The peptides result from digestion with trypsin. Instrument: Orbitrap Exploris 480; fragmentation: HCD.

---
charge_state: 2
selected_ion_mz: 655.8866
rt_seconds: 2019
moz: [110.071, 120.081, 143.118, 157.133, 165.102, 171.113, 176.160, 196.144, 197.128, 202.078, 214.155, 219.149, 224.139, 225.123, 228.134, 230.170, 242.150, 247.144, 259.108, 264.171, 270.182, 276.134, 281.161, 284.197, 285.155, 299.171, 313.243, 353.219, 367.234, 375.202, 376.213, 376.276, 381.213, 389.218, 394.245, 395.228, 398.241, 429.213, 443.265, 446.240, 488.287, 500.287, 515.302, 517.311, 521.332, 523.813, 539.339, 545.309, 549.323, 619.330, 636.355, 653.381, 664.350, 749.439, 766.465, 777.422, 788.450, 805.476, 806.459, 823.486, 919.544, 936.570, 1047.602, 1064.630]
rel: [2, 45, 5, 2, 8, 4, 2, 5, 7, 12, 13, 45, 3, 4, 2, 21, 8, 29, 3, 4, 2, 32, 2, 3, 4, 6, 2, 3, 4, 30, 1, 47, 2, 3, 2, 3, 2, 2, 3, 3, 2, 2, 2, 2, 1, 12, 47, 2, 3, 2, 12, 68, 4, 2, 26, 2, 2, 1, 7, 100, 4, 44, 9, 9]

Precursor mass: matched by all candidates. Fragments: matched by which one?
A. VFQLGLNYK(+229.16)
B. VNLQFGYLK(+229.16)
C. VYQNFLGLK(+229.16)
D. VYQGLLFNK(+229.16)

The answer is VFQLGLNYK(+229.16), option A.

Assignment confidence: 0.99
Annotated peaks: 376.28 y1; 539.34 y2; 653.38 y3; 766.47 y4; 823.49 y5; 936.57 y6; 1064.63 y7; 247.14 b2; 375.20 b3; 488.29 b4; 545.31 b5; 521.33 y2-18; 636.36 y3-17; 749.44 y4-17; 806.46 y5-17; 919.54 y6-17; 1047.60 y7-17; 219.15 a2; 517.31 a5; 143.12 int(LG-28); 171.11 int(LG); 214.16 int(QL-28); 228.13 int(LN); 242.15 int(QL); 276.13 int(FQ); 284.20 int(LGL); 285.16 int(GLN); 299.17 int(QLG); 389.22 int(FQL); 398.24 int(LGLN); 446.24 int(FQLG); 120.08 immonium F; 230.17 intact tag